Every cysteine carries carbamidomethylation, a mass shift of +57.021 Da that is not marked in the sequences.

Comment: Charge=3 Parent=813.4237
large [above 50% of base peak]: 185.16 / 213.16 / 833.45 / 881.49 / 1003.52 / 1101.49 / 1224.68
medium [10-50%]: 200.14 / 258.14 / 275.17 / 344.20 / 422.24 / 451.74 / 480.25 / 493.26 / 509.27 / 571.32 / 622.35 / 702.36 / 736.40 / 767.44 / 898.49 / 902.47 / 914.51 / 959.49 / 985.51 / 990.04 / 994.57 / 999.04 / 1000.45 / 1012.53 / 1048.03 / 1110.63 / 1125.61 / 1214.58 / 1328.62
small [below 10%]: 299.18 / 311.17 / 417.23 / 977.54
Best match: VIMPPKFTPVNITS[Phospho]PNLSFQK
Certainty: confident
Mods: phosphorylation on S14
Ions assigned:
275.17	y_2+
422.24	y_3+
509.27	y_4+
622.35	y_5+
736.40	y_6+
833.45	y_7+
417.23	y_7++
1000.45	y_8+
1101.49	y_9+
1214.58	y_10+
1328.62	y_11+
1048.03	y_18++
213.16	b_2+
344.20	b_3+
914.51	b_8+
1110.63	b_10+
1224.68	b_11+
258.14	y_2-NH3+
902.47	y_8-H3PO4+
451.74	y_8-H3PO4++
1003.52	y_9-H3PO4+
999.04	y_18-H3PO4++
185.16	a_2+
311.17	internal-PVN
571.32	internal-PPKFT

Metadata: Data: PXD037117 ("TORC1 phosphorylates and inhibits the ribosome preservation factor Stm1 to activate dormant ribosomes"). Species listed for the study: Saccharomyces cerevisiae and Homo sapiens. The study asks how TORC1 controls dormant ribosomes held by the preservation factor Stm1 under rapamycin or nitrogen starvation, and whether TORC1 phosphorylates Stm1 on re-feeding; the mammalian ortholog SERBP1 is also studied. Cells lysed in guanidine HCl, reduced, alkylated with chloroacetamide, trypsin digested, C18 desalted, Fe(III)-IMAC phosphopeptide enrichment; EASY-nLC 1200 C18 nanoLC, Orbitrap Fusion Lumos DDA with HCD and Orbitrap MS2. Sample conditions: extract: phosphopeptides (Fe(III)-IMAC enrichment). Recorded on Orbitrap Fusion Lumos.